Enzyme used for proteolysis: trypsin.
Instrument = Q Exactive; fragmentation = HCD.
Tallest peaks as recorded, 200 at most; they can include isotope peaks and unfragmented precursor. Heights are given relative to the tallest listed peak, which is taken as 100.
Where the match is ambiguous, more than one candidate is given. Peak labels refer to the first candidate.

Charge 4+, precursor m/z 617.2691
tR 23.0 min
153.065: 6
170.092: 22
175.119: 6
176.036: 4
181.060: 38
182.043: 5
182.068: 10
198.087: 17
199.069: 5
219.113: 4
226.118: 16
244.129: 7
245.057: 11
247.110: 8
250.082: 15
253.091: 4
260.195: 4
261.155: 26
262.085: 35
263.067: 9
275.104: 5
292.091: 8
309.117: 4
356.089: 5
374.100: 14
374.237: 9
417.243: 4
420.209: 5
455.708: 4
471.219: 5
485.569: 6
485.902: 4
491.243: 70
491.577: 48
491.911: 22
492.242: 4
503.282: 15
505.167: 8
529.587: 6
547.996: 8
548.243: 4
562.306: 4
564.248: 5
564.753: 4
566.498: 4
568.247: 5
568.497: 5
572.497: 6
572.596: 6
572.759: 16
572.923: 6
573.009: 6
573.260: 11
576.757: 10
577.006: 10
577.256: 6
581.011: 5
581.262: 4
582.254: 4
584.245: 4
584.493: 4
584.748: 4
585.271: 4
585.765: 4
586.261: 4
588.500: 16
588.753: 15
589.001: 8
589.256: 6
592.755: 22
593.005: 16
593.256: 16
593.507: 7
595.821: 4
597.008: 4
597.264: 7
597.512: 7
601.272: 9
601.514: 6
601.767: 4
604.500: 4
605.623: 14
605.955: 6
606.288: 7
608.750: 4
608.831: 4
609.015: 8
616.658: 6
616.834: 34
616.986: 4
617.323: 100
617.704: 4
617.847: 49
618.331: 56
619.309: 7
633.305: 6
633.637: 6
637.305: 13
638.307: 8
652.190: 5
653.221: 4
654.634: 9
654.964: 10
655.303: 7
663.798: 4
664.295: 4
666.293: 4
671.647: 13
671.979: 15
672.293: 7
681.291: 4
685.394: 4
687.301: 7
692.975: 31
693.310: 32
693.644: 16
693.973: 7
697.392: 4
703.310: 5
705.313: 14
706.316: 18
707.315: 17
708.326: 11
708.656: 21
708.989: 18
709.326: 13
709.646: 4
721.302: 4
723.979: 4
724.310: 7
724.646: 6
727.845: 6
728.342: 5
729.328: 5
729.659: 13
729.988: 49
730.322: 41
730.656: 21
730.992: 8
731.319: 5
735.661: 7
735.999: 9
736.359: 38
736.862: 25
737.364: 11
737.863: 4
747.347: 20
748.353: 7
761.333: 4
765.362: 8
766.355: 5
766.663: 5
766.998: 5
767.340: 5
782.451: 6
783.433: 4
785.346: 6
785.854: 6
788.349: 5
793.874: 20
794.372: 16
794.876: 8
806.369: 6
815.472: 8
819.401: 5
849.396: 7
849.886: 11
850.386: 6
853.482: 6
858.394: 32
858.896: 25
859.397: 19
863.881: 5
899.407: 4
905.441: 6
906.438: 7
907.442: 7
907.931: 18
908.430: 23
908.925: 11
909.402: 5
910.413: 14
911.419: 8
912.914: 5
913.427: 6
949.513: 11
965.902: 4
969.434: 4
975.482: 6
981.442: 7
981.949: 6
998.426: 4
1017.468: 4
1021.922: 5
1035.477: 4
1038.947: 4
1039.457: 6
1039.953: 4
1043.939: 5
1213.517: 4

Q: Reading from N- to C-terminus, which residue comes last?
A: K, that is, lysine.

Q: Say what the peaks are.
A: 198.087 b2-CH4SO | 244.129 y2-NH3 | 245.057 b2-NH3 | 261.155 y2 | 262.085 b2 | 374.237 y3 | 455.708 y7++ | 491.243 y11+++ | 491.577 y11+++ isotope | 491.911 y11+++ 2nd isotope | 492.242 y11+++ 3rd isotope | 503.282 y4 | 505.167 b4 | 529.587 y12+++ | 562.306 internal YRNK | 572.596 y13+++ | 588.753 y18++++ | 589.001 y18++++ isotope | 589.256 y18++++ 2nd isotope | 601.272 precursor-CH4SO++++ | 605.623 y14+++ | 605.955 y14+++ isotope | 606.288 y14+++ 2nd isotope | 654.634 y15+++ | 654.964 y15+++ isotope | 655.303 y15+++ 2nd isotope | 692.975 y16+++ | 693.310 y16+++ isotope | 693.644 y16+++ 2nd isotope | 693.973 y16+++ 3rd isotope | 727.845 y11-NH3++ | 728.342 y11-NH3++ isotope | 735.661 y17+++ | 735.999 y17+++ isotope | 736.359 y11++ | 736.862 y11++ isotope | 737.364 y11++ 2nd isotope | 737.863 y11++ 3rd isotope | 747.347 y6 | 748.353 y6 isotope | 793.874 y12++ | 794.372 y12++ isotope | 794.876 y12++ 2nd isotope | 849.396 y13-H2O++ | 849.886 y13-NH3++ | 850.386 y13-NH3++ isotope | 858.394 y13++ | 858.896 y13++ isotope | 859.397 y13++ 2nd isotope | 899.407 y14-NH3++ | 907.931 y14++ | 908.430 y14++ isotope | 908.925 y14++ 2nd isotope | 910.413 y7 | 911.419 y7 isotope | 981.442 y15++ | 981.949 y15++ isotope

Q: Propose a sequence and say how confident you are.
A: NM(+15.99)QDM(+15.99)VEDYRNKYEDEINK [0.99]